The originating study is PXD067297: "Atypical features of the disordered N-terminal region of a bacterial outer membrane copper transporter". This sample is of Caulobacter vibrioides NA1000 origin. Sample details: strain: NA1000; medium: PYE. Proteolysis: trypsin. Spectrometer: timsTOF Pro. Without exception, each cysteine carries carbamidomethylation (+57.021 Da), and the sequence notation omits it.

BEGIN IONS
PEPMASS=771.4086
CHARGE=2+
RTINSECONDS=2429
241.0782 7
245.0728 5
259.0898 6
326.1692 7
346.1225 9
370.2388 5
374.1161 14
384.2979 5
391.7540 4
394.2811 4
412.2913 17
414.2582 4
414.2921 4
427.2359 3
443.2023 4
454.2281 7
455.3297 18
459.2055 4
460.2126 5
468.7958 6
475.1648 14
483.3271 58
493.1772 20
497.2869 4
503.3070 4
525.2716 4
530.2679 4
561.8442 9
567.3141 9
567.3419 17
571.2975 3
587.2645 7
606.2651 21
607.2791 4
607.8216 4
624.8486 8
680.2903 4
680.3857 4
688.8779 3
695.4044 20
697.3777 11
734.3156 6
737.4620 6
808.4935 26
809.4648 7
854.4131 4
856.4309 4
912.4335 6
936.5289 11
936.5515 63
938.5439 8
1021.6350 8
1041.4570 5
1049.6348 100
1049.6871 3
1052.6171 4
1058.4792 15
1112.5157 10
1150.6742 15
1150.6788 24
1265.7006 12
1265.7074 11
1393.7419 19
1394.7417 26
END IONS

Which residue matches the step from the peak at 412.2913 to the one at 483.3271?
Gap 71.0358: alanine (A), residue mass 71.0371.

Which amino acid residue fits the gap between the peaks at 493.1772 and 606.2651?
They sit 113.0879 apart, and that matches leucine or isoleucine (L/I) (residue mass 113.0841).

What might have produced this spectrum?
{"KGLIAPDLQLTDEE": 0.99}

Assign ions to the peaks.
- y2-H2O, 259.0898
- internal PDL, 326.1692
- internal TDE, 346.1225
- y3-H2O, 374.1161
- a4, 384.2979
- b4-H2O, 394.2811
- b4, 412.2913
- internal PDLQ, 454.2281
- a5, 455.3297
- internal LTDE, 459.2055
- y4-H2O, 475.1648
- b5, 483.3271
- y4, 493.1772
- internal PDLQL, 567.3141
- y5, 606.2651
- b12-NH3(2+), 624.8486
- b13-H2O(2+), 688.8779
- b7, 695.4044
- y6, 734.3156
- b8, 808.4935
- b9, 936.5515
- a10, 1021.6350
- b10, 1049.6348
- y10-H2O, 1112.5157
- b11, 1150.6788
- b12, 1265.7074
- b13, 1394.7417

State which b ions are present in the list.
b4, b5, b7, b8, b9, b10, b11, b12 and b13.